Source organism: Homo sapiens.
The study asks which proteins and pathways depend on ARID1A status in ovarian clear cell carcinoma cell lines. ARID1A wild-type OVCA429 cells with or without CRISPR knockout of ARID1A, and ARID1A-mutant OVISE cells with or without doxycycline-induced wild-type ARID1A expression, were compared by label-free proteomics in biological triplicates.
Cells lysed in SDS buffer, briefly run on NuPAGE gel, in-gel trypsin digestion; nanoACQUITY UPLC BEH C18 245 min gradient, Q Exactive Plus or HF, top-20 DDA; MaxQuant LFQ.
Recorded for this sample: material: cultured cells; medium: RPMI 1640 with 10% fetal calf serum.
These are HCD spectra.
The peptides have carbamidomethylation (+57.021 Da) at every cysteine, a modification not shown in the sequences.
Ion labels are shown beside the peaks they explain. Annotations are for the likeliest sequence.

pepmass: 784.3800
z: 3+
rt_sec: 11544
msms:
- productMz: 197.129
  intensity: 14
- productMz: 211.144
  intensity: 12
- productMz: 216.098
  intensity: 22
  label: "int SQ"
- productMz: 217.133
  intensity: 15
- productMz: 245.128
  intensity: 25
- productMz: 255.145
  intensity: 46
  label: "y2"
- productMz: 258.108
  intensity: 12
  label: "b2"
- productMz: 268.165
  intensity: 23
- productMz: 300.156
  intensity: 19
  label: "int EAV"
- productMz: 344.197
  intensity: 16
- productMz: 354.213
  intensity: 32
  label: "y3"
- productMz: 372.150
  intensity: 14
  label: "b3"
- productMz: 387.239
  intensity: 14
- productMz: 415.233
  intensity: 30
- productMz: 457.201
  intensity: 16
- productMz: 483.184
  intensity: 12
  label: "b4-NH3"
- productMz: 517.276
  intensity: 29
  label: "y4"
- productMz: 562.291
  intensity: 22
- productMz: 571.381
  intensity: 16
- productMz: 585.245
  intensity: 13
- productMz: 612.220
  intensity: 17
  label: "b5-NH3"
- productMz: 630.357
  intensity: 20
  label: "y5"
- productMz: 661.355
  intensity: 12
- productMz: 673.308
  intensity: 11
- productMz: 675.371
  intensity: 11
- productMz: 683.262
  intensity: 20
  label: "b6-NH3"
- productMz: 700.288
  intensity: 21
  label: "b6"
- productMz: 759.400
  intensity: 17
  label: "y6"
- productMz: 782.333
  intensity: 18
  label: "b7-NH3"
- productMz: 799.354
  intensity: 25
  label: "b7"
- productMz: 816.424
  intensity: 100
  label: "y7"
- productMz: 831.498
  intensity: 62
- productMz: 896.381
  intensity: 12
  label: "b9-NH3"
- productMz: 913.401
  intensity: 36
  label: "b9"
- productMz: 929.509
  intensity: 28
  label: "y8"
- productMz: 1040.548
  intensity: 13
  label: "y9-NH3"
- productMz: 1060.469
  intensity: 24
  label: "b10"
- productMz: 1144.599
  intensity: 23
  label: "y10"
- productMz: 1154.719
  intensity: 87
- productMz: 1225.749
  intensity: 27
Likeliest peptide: QENQEAVGGFFSQIGELYVVH
Est. probability: 99%
Modifications: none; Elemental formula: C106H155N27O34; Cleavages seen: 14 of 20; Protein: Protein NipSnap homolog 1 (NIPSNAP1, Q9BPW8); Position in protein: 212-232; Species: Homo sapiens; Precursor neutral mass: 2350.118 Da; Order not shown by the fragments: Q1-E2, Q4-A6, S12-Q13, V20-H21